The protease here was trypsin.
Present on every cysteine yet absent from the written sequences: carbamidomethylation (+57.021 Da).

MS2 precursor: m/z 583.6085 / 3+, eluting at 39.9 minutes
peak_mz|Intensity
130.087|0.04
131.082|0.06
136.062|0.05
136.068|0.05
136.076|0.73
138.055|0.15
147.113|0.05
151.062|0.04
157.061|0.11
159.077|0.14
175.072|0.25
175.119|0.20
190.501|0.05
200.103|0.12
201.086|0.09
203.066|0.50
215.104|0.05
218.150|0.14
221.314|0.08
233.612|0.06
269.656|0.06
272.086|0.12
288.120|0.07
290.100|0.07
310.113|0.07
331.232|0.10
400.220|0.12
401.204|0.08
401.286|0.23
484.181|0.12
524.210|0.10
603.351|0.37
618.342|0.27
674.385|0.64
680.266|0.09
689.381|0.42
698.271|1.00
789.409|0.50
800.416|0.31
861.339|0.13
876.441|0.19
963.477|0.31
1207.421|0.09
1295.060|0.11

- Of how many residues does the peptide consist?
  It has 17 residues.

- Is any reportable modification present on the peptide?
  None.

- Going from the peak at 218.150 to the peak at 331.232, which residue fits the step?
  They sit 113.082 apart, and that matches leucine or isoleucine (L/I) (residue mass 113.084).

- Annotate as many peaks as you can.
  147.11 y1; 218.15 y2; 331.23 y3; 618.34 y6; 689.38 y7; 175.07 b2; 484.18 b5; 698.27 b7; 861.34 b8; 130.09 y1-NH3; 800.42 y8-NH3; 400.22 y8-H2O++; 157.06 b2-H2O; 680.27 b7-H2O; 131.08 internal AS-CO; 159.08 internal AS; 200.10 internal AQ; 201.09 internal AE; 215.10 internal DV; 288.12 internal SAE; 310.11 internal HGD; 401.20 internal SAEL; 136.08 Y immonium

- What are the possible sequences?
  1. SSHGDVDYAQASAELAK [secure]